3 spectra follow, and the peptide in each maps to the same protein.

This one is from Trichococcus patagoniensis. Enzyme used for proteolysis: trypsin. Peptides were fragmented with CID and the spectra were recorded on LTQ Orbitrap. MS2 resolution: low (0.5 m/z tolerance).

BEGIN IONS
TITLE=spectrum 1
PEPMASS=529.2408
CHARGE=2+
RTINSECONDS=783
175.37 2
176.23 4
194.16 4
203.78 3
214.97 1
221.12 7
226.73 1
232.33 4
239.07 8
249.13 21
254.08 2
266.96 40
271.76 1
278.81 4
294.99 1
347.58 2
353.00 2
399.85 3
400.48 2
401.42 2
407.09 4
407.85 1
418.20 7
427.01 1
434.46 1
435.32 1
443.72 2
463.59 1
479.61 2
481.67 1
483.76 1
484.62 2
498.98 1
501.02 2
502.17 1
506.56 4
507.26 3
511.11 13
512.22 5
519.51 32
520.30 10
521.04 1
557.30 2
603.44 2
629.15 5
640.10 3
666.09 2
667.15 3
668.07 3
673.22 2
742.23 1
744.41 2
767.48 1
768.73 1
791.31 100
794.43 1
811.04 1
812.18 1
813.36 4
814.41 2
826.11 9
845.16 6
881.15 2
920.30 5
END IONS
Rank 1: HEPFEGEGR 0.99
Ion assignments: 418.20 -> y4+, 347.58 -> y6++, 791.31 -> y7+, 920.30 -> y8+, 266.96 -> b2+, 511.11 -> b4+, 640.10 -> b5+, 826.11 -> b7+, 249.13 -> b2-H2O+, 239.07 -> a2+, 512.22 -> b4+ isotope

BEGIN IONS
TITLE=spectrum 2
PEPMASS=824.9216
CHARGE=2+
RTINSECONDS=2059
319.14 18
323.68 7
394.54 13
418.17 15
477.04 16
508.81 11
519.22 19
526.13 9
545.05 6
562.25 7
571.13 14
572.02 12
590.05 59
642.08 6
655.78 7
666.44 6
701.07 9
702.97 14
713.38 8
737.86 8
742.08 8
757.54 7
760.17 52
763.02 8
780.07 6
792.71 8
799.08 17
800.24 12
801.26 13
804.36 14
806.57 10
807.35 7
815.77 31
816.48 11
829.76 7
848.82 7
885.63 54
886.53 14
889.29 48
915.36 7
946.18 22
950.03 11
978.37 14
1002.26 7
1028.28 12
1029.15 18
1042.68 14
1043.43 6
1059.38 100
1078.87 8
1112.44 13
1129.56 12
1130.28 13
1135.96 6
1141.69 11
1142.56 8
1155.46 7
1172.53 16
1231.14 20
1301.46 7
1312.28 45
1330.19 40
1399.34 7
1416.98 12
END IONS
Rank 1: AM[Oxidation]EEIGLGEIATVSGR 0.99
Ion assignments: 319.14 -> y3+, 418.17 -> y4+, 519.22 -> y5+, 889.29 -> y9+, 1002.26 -> y10+, 1059.38 -> y11+, 1172.53 -> y12+, 1301.46 -> y13+, 477.04 -> b4+, 760.17 -> b7+, 946.18 -> b9+, 1130.28 -> b11+, 1330.19 -> b13+, 1155.46 -> y12-NH3+, 742.08 -> b7-H2O+, 799.08 -> b8-H2O+, 1112.44 -> b11-H2O+, 1399.34 -> b14-H2O+, 562.25 -> a5+, 590.05 -> b5+ or y6+, 815.77 -> precursor-H2O++, 800.24 -> b8-H2O+ isotope

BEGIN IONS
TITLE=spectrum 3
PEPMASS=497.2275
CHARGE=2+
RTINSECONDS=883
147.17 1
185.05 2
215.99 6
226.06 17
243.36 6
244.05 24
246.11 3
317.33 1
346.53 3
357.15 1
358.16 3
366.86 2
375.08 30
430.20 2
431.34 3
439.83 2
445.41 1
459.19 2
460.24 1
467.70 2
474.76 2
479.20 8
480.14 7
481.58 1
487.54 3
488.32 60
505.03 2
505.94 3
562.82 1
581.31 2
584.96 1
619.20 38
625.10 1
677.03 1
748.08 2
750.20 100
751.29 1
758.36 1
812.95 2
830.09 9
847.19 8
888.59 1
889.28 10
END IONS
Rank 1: NEMMGNAVK 0.99
Ion assignments: 246.11 -> y2+, 619.20 -> y6+, 750.20 -> y7+, 244.05 -> b2+, 375.08 -> b3+, 505.94 -> b4+, 748.08 -> b7+, 847.19 -> b8+, 226.06 -> b2-H2O+, 358.16 -> b3-NH3+, 830.09 -> b8-NH3+, 751.29 -> y7+ isotope

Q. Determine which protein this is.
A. 2,3-bisphosphoglycerate-independent phosphoglycerate mutase (gpmI, A0A2T5IN72).

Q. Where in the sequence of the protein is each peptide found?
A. NEMMGNAVK (18-26), AMEEIGLGEIATVSGR (170-185), HEPFEGEGR (347-355).

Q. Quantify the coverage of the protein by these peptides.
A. 34 of 510 amino acid residues (7%).